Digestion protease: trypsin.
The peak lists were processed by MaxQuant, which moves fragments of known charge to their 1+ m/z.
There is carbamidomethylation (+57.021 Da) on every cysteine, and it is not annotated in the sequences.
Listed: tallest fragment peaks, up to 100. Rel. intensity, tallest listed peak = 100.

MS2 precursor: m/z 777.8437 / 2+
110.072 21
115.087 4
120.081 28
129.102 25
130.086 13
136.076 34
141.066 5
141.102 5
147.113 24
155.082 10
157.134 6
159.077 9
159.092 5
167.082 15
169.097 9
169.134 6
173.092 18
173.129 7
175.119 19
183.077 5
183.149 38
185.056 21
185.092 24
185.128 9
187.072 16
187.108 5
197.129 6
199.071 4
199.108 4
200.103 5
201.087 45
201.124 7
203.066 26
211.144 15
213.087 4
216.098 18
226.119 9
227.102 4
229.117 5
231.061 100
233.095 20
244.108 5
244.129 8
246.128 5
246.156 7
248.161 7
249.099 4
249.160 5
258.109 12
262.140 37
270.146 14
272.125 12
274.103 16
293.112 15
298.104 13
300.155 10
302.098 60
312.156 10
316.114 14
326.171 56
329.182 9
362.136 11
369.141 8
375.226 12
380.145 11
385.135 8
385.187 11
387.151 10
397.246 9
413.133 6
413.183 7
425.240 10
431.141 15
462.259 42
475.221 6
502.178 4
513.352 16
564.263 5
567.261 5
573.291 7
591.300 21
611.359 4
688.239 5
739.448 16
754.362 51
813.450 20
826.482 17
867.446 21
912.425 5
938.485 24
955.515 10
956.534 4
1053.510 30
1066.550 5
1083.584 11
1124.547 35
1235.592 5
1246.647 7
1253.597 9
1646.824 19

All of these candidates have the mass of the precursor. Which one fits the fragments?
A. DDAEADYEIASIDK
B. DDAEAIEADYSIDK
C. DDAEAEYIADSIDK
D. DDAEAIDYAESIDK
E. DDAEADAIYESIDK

E
The b and y ion matches total 12 for A, 11 for B, 11 for C, 12 for D and 16 for E.

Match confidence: 0.99
Explained peaks: y(1)-H2O at 129.10; y(1)-NH3 at 130.09; imm(Y) at 136.08; y(1) at 147.11; internal-AI-CO at 157.13; internal-DA-CO at 159.08; internal-AE-CO at 173.09; internal-SI-CO at 173.13; internal-AE-H2O at 183.08; internal-AI at 185.13; internal-DA at 187.07; internal-AE at 201.09; internal-SI at 201.12; a(2) at 203.07; internal-ID at 229.12; b(2) at 231.06; y(2)-H2O at 244.13; internal-ADA at 258.11; y(2) at 262.14; internal-AEA at 272.13; a(3) at 274.10; internal-YE at 293.11; internal-DAE-H2O at 298.10; internal-DAI at 300.16; b(3) at 302.10; internal-DAE at 316.11; internal-YES-H2O at 362.14; y(3) at 375.23; internal-YES at 380.15; internal-DAEA at 387.15; b(4)-H2O at 413.13; b(4) at 431.14; y(4) at 462.26; b(5) at 502.18; y(5)-H2O at 573.29; y(5) at 591.30; b(7) at 688.24; y(6) at 754.36; y(7) at 867.45; y(8) at 938.49; y(9) at 1053.51; y(10) at 1124.55; y(11) at 1253.60